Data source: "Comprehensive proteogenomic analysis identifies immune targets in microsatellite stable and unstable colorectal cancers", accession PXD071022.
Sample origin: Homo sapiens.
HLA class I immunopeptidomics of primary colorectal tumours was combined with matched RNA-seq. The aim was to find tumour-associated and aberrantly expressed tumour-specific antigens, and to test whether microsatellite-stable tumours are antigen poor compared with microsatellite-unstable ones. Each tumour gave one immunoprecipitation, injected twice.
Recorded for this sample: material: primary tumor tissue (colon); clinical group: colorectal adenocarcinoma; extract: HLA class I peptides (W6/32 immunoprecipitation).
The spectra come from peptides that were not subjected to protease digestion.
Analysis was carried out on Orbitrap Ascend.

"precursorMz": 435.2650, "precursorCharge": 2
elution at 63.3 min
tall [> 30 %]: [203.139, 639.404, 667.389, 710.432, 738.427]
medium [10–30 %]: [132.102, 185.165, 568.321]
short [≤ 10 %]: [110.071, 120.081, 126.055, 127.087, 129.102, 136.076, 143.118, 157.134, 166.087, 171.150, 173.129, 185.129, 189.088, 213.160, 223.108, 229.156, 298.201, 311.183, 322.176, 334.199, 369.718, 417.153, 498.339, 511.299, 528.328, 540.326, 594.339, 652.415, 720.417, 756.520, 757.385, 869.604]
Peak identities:
  127.087 a2
  132.102 y1
  185.129 y2-H2O
  203.139 y2
  311.183 b3
  334.199 b7²⁺
  369.718 b8²⁺
  511.299 b5
  540.326 a6
  568.321 b6
  667.389 b7
  710.432 a8
  720.417 b8-H2O
  738.427 b8
Suggested sequence: GPRSLGVAL
Confidence in the match: 99%
Elemental formula: C38H68N12O11
Calculated monoisotopic mass: 868.5131 Da
Precursor mass error: +2.8 ppm
Bonds covered: 5 of 8
From protein: Galactose-3-O-sulfotransferase 4 (GAL3ST4, Q96RP7)
Residues: 14-22
Order not fixed by the main ion series: G1-R3, S4-L5